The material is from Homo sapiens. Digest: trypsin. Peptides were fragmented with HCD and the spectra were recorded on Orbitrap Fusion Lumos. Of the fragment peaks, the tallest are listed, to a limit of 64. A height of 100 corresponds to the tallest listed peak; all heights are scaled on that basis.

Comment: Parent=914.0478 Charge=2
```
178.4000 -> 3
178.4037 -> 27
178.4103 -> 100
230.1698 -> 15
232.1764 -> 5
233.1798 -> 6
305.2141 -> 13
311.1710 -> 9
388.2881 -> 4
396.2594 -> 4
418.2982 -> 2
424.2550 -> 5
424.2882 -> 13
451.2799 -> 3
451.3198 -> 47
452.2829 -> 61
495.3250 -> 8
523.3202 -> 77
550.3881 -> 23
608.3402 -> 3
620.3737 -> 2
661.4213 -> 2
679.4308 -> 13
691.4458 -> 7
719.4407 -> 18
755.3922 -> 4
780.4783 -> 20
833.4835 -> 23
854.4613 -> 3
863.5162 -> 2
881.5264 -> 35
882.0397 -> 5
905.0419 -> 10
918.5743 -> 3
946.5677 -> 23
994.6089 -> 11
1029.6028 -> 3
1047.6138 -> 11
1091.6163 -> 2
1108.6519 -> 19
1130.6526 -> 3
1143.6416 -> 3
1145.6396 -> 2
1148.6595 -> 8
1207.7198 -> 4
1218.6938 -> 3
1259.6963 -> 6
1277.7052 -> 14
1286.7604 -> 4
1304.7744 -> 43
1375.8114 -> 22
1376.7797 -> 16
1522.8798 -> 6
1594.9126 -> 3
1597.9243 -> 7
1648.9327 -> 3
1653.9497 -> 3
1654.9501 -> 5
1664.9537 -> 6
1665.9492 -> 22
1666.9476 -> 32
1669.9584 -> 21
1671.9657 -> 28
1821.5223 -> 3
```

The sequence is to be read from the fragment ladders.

The precursor is at m/z 914.0478, its charge is 2+, and its neutral mass is 1826.081 Da.

y series, reading in from the C-terminus, initial value water plus a proton (19.018):
y1 451.3198: +432.3020 = K(+304.21)
y2 550.3881: +99.0683 = V
y3 679.4308: +129.0427 = E
y4 780.4783: +101.0475 = T
y5 881.5264: +101.0481 = T
y6 994.6089: +113.0825 = L/I
y7 1108.6519: +114.0430 = N
y8 1207.7198: +99.0679 = V
y9 1304.7744: +97.0546 = P
y10 1375.8114: +71.0370 = A
What is left from the last y ion to MH+: 451.28 = F with the terminal +304.21

Reading from the N-terminal end, the b series starts at a proton (1.007):
b1 452.2829: +451.2756 = F with the terminal +304.21
b2 523.3202: +71.0373 = A
b3 620.3737: +97.0535 = P
b4 719.4407: +99.0670 = V
b5 833.4835: +114.0428 = N
b6 946.5677: +113.0842 = L/I
b7 1047.6138: +101.0461 = T
b8 1148.6595: +101.0457 = T
b9 1277.7052: +129.0457 = E
b10 1376.7797: +99.0745 = V
Between the last b ion and the whole peptide (MH+ - H2O): 432.30 = K(+304.21)

The sequence assigned to this spectrum is [+304.2071]-FAPVNITTEVK[+304.2071], and its computed mass is 1826.080 Da. Caveat: nothing in these steps tells L from I.

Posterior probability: 0.99
Fragment ions: tag ion at 305.2141 | int. PVN at 311.1710 | int. PVNI at 424.2550 | a1 at 424.2882 | y1 at 451.3198 | b1 at 452.2829 | a2 at 495.3250 | b2 at 523.3202 | y2 at 550.3881 | b3 at 620.3737 | y3-18 at 661.4213 | y3 at 679.4308 | a4 at 691.4458 | b4 at 719.4407 | y4 at 780.4783 | b5 at 833.4835 | y5-18 at 863.5162 | y5 at 881.5264 | parent-18^2 at 905.0419 | a6 at 918.5743 | b6 at 946.5677 | y6 at 994.6089 | b7-18 at 1029.6028 | b7 at 1047.6138 | y7-17 at 1091.6163 | y7 at 1108.6519 | b8-18 at 1130.6526 | b8 at 1148.6595 | y8 at 1207.7198 | b9-18 at 1259.6963 | b9 at 1277.7052 | y9-18 at 1286.7604 | y9 at 1304.7744 | y10 at 1375.8114 | b10 at 1376.7797